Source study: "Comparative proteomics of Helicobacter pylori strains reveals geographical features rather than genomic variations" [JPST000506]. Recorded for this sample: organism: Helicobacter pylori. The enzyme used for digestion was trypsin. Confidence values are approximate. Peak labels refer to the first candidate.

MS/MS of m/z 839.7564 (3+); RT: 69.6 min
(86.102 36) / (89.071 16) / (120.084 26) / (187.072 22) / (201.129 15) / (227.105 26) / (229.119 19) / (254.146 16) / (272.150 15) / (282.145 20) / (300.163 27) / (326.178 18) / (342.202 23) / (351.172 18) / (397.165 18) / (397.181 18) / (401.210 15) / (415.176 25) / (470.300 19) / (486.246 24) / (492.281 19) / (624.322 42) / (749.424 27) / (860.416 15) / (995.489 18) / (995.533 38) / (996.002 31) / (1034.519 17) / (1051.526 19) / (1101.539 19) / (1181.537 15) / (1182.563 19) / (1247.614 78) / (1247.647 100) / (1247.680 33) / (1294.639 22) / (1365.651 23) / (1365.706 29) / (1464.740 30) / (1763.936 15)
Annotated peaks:
y6	749.424
y11	1294.639
y12 +A	1365.706
y13 +V	1464.740
y16 +VSL	1763.936
y18++ +PE	995.533
b2 +EG	187.072
b4 +LD	415.176
b3-H2O	282.145
b4-H2O	397.165
internal LDL	342.202
Sequence: EGLDLPEVSLVAIMDADKEGFLR (90%)
Calculated mass: 2516.2832 Da | Precursor mass error: -14.2 ppm | Share of listed intensity explained: 26% | Precursor neutral mass: 2516.247 Da | Order not fixed by the main ion series: E1-G2, L3-D4, P6-E7, V8-L10, I13-D17, K18-R23